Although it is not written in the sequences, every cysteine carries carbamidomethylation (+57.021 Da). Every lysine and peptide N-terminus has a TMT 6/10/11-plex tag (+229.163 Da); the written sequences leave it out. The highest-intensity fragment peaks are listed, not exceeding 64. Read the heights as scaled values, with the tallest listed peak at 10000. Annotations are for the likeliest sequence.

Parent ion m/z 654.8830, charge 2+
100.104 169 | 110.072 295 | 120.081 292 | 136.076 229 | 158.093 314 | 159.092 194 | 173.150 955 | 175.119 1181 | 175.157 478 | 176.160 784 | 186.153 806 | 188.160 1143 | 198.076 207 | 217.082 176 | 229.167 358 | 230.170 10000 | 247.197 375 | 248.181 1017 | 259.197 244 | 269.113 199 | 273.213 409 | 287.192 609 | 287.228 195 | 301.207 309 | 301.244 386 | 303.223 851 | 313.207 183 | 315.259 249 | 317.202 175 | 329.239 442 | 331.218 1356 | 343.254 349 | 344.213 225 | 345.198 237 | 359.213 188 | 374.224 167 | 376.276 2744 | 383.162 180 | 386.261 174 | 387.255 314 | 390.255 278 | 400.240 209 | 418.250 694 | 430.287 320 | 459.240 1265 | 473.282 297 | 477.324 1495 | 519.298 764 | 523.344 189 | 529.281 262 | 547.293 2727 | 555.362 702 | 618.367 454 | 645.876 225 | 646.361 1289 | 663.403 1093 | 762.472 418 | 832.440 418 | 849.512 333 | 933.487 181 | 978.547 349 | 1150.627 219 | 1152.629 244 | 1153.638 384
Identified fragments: y(1) +K 376.276, y(2) +T 477.324, y(3) +W 663.403, y(4) +V 762.472, y(6) +SE 978.547, b(1) +T 331.218, b(2) +S 418.250, b(3) +E 547.293, b(4) +V 646.361, b(5) +W 832.440, b(6) +T 933.487, b(2)-H2O 400.240, b(3)-H2O 529.281, a(1) 303.223, a(2) 390.255, a(3) 519.298, a(4) 618.367, precursor-H2O++ 645.876, imm. W 159.092, intact tag 230.170
Top candidate: TSEVWTK
Confidence in the match: 99%
Modifications: only the fixed ones | Precursor mass error: +1.8 ppm | Matched intensity: 59% | Backbone bonds with an ion: 6 of 6 | Measured neutral mass: 1307.751 Da

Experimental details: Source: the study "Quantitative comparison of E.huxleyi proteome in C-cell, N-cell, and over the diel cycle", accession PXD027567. The sample was taken from Emiliania huxleyi. The enzyme used for digestion was trypsin. The mass spectrometer used was Q Exactive HF, with HCD as the fragmentation method.